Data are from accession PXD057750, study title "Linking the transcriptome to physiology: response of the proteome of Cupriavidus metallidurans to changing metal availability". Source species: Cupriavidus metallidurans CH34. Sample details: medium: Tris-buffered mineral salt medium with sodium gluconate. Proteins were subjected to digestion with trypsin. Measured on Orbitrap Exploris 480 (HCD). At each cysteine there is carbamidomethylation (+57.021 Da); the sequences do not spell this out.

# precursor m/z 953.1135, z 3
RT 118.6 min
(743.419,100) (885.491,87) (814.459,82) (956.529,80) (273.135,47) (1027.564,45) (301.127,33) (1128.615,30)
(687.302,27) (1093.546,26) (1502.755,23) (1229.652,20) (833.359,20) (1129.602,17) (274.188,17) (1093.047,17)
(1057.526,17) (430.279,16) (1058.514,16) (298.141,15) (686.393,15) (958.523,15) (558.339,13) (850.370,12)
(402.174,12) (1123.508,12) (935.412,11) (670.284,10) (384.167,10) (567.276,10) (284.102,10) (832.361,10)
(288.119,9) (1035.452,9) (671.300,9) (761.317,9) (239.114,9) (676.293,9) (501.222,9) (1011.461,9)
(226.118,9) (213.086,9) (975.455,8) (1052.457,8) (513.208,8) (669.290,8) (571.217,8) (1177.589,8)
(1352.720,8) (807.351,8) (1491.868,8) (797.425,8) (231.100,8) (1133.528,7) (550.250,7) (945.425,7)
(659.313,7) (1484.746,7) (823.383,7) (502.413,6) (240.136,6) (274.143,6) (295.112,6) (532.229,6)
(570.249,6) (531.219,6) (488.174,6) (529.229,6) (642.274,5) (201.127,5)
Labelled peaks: 743.419 (y7), 885.491 (y9), 814.459 (y8), 956.529 (y10), 273.135 (a2), 1027.564 (y11), 301.127 (b2), 1128.615 (y12), 687.302 (b6), 1502.755 (y16), 1229.652 (y13), 833.359 (b7-NH3), 274.188 (y2), 430.279 (y4), 686.393 (y6), 558.339 (y5), 850.370 (b7), 402.174 (b3), 1123.508 (b10), 670.284 (b6-NH3), 384.167 (b3-H2O), 284.102 (b2-NH3), 832.361 (b7-H2O), 288.119 (int TEG), 213.086 (int TE-H2O), 1052.457 (b9), 513.208 (b4-H2O), 669.290 (b6-H2O), 571.217 (b5-NH3), 797.425 (y8-NH3), 231.100 (int TE), 659.313 (a6), 1484.746 (y16-H2O), 295.112 (int YM), 531.219 (b4)
Top hit: NWTEGVYMAATMGSETTAAAAGQQGVVR - 99%
Precursor mass error: +0.6 ppm; Matched intensity: 71%; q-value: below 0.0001; Protein's organism: Cupriavidus metallidurans; Precursor neutral mass: 2856.319 Da